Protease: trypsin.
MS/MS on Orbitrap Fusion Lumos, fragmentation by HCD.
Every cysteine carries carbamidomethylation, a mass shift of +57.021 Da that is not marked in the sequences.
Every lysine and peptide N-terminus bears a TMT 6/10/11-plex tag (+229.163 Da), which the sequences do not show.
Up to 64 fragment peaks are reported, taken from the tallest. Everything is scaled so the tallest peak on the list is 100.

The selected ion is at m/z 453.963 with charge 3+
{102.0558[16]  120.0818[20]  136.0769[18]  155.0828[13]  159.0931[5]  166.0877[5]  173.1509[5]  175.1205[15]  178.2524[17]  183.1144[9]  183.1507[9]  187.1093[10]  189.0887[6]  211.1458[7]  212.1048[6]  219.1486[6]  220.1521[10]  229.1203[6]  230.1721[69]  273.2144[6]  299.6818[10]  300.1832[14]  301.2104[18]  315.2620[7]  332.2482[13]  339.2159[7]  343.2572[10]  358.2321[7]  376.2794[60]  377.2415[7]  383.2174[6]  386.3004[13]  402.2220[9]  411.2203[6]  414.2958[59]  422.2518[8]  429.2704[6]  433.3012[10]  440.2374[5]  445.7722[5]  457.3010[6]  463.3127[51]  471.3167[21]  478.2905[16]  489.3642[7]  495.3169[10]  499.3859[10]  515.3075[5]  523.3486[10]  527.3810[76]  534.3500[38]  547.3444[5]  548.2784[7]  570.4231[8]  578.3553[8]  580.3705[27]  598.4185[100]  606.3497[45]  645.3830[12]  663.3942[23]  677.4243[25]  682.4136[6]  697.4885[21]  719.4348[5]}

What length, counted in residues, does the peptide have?
Peptide length = 9 residues.

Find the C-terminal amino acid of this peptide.
The residue is lysine (K).

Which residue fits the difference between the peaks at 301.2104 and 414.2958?
The distance between the peaks is 113.0854, which fits the residue mass of leucine or isoleucine (L/I), 113.0841.

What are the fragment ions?
102.0558 E immonium | 229.1203 int(VE) | 230.1721 intact tag | 273.2144 a1 | 301.2104 b1 | 376.2794 y1 | 386.3004 a2 | 414.2958 b2 | 463.3127 y2 | 499.3859 a3 | 527.3810 b3 | 534.3500 y3 | 570.4231 a4 | 598.4185 b4 | 645.3830 y4-H2O | 663.3942 y4 | 697.4885 b5

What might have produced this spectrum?
ALIAVEASK (very high, 99%)

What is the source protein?
Periplasmic solute binding protein (Dhaf_0042, B8FY06), residues 116 to 124.

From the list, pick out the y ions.
y1, y2, y3 and y4.

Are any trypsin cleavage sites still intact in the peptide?
Count: 0.